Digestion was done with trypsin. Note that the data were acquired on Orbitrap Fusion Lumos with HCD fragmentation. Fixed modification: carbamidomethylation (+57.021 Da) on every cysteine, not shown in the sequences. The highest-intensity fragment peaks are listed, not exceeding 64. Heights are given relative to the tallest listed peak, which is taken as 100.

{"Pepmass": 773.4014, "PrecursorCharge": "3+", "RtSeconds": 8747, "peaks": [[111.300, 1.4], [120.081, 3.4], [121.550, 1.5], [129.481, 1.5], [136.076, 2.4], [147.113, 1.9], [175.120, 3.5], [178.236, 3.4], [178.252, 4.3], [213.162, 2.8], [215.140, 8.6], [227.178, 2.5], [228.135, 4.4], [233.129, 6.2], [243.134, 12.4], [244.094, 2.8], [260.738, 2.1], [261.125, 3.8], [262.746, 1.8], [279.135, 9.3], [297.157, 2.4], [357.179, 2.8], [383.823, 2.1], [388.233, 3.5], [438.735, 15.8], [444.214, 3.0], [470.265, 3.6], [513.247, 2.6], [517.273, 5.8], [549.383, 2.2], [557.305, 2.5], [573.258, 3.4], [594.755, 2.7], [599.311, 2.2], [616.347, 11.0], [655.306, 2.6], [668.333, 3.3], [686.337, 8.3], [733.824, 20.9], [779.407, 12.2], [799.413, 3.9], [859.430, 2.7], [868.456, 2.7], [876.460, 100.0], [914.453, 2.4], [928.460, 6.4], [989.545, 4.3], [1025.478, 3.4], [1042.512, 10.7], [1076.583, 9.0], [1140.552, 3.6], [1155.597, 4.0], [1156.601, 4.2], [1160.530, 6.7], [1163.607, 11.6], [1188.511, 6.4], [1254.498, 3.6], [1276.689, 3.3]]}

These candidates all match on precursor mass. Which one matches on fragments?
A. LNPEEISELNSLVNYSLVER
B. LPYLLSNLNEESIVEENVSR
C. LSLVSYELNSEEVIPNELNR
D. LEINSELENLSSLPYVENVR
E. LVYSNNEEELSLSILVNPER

Answer: D
Matched b and y ions per candidate: 3 for A, 1 for B, 1 for C, 18 for D and 3 for E.

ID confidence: 0.99
Peak annotations:
- 175.120: y1
- 388.233: y3
- 517.273: y4
- 616.347: y5
- 779.407: y6
- 876.460: y7
- 438.735: y7 2+
- 989.545: y8
- 1076.583: y9
- 1163.607: y10
- 1276.689: y11
- 243.134: b2
- 470.265: b4
- 686.337: b6
- 799.413: b7
- 928.460: b8
- 1042.512: b9
- 1155.597: b10
- 599.311: y5-NH3
- 859.430: y7-NH3
- 668.333: b6-H2O
- 1025.478: b9-NH3
- 215.140: a2
- 228.135: int(IN)
- 233.129: int(PY-CO)
- 244.094: int(EN)
- 261.125: int(PY)
- 357.179: int(EIN)
- 444.214: int(EINS)
- 136.076: imm(Y)
- 1156.601: b10 isotope